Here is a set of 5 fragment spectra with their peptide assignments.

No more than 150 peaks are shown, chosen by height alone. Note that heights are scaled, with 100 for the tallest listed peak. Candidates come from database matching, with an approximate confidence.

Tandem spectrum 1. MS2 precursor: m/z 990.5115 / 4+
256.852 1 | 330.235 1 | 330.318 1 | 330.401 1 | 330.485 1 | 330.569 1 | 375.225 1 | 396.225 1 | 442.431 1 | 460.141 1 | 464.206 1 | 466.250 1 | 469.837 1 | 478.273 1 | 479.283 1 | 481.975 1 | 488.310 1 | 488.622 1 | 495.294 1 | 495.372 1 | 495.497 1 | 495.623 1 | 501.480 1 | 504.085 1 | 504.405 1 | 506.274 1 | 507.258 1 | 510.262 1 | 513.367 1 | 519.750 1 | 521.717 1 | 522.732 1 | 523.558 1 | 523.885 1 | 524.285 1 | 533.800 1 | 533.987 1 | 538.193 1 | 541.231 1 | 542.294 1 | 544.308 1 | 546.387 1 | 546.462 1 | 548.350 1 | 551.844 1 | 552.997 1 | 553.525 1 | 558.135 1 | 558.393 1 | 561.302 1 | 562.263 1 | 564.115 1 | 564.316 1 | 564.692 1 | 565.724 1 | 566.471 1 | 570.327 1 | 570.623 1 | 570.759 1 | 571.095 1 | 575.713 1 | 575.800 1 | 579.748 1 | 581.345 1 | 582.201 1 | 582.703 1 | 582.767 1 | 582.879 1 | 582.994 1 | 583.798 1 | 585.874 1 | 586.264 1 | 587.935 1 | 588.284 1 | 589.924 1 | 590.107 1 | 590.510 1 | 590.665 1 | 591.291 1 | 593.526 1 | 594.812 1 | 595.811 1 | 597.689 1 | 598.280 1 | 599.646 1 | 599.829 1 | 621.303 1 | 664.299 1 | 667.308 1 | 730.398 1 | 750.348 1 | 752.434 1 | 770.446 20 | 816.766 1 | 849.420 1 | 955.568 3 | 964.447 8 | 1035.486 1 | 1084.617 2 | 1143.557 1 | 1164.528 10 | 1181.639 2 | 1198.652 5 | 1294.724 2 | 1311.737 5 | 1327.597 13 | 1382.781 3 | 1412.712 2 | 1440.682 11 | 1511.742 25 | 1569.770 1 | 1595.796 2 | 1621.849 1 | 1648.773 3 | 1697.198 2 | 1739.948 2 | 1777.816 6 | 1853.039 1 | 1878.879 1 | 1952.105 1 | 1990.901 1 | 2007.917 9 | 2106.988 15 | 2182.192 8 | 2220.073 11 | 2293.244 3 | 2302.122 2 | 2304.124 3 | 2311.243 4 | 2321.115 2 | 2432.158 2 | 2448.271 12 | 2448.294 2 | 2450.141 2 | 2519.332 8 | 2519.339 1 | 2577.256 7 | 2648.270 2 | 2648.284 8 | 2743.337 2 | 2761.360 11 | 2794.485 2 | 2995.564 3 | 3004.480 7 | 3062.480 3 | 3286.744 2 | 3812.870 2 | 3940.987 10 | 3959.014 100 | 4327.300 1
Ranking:
1. YVSRDEVDAEYIAHETEVLTQQALNEGKPANIVEK 90%
Chemical formula: C172H272N46O61
Bond coverage: 26 of 34
Protein's organism: Clostridioides difficile
Measured neutral mass: 3958.017 Da
Marked peaks: 375.225 [y3]; 488.310 [y4]; 495.294 [PANIV internal]; 506.274 [b4]; 533.800 [y10-H2O^2]; 582.767 [b10^2]; 599.829 [y11^2]; 621.303 [b5]; 664.299 [b11^2]; 750.348 [b6]; 752.434 [y7-H2O]; 770.446 [y7]; 816.766 [y22^3]; 849.420 [b7]; 955.568 [y9]; 964.447 [b8]; 1035.486 [b9]; 1084.617 [y10]; 1164.528 [b10]; 1181.639 [y11-NH3]; 1198.652 [y11]; 1294.724 [y12-NH3]; 1311.737 [y12]; 1327.597 [b11]; 1382.781 [y13]; 1440.682 [b12]; 1621.849 [y15-NH3]; 1648.773 [b14]; 1739.948 [y16]; 1777.816 [b15]; 1853.039 [y17]; 1878.879 [b16]; 1952.105 [y18]; 1990.901 [b17-NH3]; 2007.917 [b17]; 2106.988 [b18]; 2182.192 [y20]; 2220.073 [b19]; 2293.244 [y21-H2O]; 2311.243 [y21]; 2321.115 [b20]; 2432.158 [b21-NH3]; 2448.271 [y22]; 2519.332 [y23]; 2577.256 [b22]; 2648.270 [b23]; 2743.337 [b24-H2O]; 2761.360 [b24]; 2995.564 [y27]; 3004.480 [b26]; 3812.870 [b34]; 3959.014 [parent]

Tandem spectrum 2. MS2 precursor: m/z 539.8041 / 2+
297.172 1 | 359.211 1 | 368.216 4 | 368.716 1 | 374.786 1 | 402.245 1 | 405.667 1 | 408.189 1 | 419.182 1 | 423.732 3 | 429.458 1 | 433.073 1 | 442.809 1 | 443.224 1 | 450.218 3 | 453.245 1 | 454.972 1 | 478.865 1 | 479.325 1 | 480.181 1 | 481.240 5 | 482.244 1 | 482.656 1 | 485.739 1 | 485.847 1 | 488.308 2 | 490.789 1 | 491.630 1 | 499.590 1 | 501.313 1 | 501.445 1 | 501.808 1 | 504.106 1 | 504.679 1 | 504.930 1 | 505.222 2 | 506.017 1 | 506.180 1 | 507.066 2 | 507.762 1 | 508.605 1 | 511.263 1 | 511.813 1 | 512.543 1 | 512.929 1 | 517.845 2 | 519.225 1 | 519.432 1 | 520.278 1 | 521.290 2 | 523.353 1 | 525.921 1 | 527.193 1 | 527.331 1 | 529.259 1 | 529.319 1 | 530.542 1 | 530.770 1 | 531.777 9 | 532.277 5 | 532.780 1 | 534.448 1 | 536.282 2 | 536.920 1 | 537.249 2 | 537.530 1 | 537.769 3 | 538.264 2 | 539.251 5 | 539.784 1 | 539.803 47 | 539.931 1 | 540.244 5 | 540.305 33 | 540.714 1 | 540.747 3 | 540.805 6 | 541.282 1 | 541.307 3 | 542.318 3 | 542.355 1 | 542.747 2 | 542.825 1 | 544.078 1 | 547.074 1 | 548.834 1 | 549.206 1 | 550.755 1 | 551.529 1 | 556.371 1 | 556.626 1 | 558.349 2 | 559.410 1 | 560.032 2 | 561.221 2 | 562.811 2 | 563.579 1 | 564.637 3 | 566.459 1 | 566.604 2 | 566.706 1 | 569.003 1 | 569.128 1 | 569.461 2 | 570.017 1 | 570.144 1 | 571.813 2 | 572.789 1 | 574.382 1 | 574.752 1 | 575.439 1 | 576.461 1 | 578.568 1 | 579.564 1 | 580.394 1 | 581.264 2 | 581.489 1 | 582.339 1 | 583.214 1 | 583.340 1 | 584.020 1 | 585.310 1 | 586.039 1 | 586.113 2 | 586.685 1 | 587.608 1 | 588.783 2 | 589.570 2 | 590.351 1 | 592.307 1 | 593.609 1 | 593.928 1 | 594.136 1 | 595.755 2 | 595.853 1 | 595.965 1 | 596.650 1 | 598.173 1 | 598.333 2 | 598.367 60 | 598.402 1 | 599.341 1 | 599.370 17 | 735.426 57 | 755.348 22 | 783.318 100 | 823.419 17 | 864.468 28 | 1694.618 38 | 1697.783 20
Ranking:
1. TLEHPVNIR 99%
Chemical formula: C47H79N15O14
Bond coverage: 5 of 8
Protein's organism: Clostridioides difficile
Measured neutral mass: 1077.594 Da
Marked peaks: 368.216 [y6^2]; 368.716 [y6^2+i]; 402.245 [y3]; 423.732 [y7-H2O^2]; 453.245 [a4]; 481.240 [b4]; 482.244 [b4+i]; 501.313 [y4]; 539.803 [parent^2]; 540.305 [parent^2+i]; 540.805 [parent^2+2i]; 541.307 [parent^2+3i]; 598.367 [y5]; 599.370 [y5+i]; 735.426 [y6]; 864.468 [y7]

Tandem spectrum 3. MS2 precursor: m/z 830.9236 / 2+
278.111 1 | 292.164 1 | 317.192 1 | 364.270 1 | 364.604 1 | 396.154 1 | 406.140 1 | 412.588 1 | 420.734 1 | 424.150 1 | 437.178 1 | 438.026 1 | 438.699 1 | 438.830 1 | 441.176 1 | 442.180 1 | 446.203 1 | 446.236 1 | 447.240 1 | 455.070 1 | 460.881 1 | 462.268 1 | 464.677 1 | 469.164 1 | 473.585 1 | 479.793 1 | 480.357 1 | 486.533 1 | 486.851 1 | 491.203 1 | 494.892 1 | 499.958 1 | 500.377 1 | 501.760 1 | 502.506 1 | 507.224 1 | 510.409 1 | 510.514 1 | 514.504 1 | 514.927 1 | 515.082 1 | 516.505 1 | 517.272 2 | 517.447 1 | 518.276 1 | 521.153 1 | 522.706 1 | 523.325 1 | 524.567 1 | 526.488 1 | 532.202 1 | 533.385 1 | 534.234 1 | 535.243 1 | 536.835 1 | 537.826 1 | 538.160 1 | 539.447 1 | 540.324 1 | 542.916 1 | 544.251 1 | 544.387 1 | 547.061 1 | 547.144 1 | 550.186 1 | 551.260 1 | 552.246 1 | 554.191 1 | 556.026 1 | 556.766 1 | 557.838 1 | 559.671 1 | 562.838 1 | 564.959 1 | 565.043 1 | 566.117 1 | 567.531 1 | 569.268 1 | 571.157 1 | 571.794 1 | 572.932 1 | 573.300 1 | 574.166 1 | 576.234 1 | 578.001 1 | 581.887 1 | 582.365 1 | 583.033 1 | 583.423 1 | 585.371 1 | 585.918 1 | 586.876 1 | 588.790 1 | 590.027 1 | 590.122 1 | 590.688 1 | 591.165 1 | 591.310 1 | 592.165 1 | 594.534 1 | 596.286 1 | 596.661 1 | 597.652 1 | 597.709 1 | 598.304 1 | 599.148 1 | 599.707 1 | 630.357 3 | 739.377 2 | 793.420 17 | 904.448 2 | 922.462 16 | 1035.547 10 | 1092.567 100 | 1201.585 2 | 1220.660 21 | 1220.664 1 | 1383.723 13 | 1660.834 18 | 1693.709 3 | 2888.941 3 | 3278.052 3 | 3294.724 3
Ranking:
1. YNYKGIEYLAEAAR 99%
Chemical formula: C76H113N19O23
Bond coverage: 10 of 13
Protein's organism: Clostridioides difficile
Measured neutral mass: 1659.833 Da
Marked peaks: 278.111 [b2]; 292.164 [YK internal]; 317.192 [y3]; 424.150 [b3-NH3]; 441.176 [b3]; 442.180 [b3+i]; 446.236 [y4]; 447.240 [y4+i]; 462.268 [YKGI internal]; 517.272 [y5]; 518.276 [y5+i]; 551.260 [b4-H2O]; 552.246 [b4-NH3]; 569.268 [b4]; 630.357 [y6]; 739.377 [b6]; 793.420 [y7]; 904.448 [y8-H2O]; 922.462 [y8]; 1035.547 [y9]; 1092.567 [y10]; 1220.664 [y11]; 1383.723 [y12]; 1660.834 [parent]

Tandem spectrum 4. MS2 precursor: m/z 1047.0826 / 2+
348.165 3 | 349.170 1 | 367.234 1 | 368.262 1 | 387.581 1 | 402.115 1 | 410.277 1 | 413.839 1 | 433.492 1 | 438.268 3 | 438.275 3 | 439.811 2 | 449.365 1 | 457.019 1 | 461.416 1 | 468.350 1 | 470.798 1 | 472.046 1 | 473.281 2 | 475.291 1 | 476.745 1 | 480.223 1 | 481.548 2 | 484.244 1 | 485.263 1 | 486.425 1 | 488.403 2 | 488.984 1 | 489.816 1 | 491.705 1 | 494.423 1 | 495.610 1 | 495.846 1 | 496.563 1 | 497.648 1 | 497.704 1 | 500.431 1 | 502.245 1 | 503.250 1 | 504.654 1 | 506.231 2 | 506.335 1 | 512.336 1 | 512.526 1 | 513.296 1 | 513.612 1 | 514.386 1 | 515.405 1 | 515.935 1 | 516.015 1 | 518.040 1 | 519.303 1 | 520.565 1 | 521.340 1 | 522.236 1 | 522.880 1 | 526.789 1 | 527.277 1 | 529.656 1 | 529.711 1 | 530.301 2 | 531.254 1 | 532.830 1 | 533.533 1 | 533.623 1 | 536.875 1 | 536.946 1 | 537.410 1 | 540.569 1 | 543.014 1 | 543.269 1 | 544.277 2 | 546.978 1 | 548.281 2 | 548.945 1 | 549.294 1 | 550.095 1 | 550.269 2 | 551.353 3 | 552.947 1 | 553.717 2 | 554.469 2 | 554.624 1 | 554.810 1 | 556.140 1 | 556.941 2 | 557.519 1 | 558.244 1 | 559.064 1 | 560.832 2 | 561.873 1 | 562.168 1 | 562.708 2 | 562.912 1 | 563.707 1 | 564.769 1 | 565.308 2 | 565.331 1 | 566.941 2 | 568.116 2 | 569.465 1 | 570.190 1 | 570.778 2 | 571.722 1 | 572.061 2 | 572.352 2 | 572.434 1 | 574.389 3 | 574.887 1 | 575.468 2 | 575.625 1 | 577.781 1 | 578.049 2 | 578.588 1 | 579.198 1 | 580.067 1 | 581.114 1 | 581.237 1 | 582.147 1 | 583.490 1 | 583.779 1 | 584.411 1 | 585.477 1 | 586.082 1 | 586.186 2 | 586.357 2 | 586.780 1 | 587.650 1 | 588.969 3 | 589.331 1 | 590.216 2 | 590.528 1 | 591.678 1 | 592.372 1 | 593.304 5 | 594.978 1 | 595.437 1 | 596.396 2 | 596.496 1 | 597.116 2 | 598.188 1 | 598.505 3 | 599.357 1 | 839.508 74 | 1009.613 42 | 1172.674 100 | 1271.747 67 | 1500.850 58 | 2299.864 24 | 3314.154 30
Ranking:
1. HVENITQVYGLPAVVAINR 90%
Chemical formula: C94H153N27O27
Bond coverage: 8 of 18
Protein's organism: Clostridioides difficile
Measured neutral mass: 2092.151 Da
Marked peaks: 348.165 [b3-H2O]; 349.170 [b3-H2O+i]; 367.234 [PAVV internal]; 438.268 [PAVVA internal]; 473.281 [y4]; 480.223 [b4]; 551.353 [PAVVAI internal]; 565.308 [a5]; 572.352 [y5]; 593.304 [b5]; 839.508 [y8]; 1009.613 [y10]; 1172.674 [y11]; 1271.747 [y12]; 1500.850 [y14]

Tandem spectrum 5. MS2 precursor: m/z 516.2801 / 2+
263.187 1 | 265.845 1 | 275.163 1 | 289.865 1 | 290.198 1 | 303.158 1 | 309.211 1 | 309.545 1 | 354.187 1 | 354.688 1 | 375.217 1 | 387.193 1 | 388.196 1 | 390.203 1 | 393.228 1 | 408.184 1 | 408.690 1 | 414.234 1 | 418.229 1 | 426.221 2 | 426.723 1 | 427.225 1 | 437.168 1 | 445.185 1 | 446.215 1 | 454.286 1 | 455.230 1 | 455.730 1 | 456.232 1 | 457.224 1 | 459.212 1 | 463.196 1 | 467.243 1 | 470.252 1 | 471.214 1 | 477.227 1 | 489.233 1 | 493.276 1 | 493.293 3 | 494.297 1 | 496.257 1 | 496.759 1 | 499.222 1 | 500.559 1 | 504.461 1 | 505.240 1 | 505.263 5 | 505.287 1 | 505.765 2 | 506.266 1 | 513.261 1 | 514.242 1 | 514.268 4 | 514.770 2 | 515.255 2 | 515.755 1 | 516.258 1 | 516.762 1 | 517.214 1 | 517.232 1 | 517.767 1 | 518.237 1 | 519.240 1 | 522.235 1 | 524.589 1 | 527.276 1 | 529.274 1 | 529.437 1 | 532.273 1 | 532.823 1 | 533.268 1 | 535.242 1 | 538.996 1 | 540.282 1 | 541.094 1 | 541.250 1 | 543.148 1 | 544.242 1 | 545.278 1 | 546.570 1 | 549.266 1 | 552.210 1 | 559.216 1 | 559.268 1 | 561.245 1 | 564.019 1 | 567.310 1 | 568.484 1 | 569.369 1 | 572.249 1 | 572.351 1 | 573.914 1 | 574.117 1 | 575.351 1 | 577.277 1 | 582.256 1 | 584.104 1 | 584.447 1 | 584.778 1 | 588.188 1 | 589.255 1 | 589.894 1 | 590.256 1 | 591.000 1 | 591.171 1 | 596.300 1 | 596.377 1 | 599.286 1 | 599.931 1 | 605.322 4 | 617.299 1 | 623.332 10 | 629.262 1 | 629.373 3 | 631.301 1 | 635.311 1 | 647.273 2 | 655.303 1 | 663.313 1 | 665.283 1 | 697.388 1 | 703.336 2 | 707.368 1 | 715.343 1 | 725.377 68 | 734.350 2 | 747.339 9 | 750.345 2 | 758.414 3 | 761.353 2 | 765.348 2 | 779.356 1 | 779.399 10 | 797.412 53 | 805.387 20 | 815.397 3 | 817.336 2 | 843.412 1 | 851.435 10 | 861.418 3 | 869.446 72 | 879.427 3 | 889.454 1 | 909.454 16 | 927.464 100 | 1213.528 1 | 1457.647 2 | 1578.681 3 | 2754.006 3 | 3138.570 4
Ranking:
1. ILAAMNPSSK 90%
Chemical formula: C44H78N12O14S
Bond coverage: 5 of 9
Protein's organism: Clostridioides difficile
Measured neutral mass: 1030.546 Da
Marked peaks: 418.229 [y4]; 514.268 [y5-H2O]; 532.273 [y5]; 663.313 [y6]; 734.350 [y7]; 805.387 [y8]

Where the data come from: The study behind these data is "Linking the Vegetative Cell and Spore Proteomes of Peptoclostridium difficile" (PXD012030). The material is from Clostridioides difficile 630. Bead-beating lysis, reduction/alkylation, Lys-C/trypsin digestion, C18 desalting, ZIC-HILIC fractionation into 10 fractions; nanoLC C18 (120 min gradient) on Apex Ultra 7 T FT-ICR, data-dependent MS/MS; 15N metabolic labelling of vegetative cells. Recorded for this sample: strain: 630; method: 15N metabolic labelling; ZIC-HILIC fractionation; nanoLC FT-ICR MS/MS. Digestion enzyme: trypsin.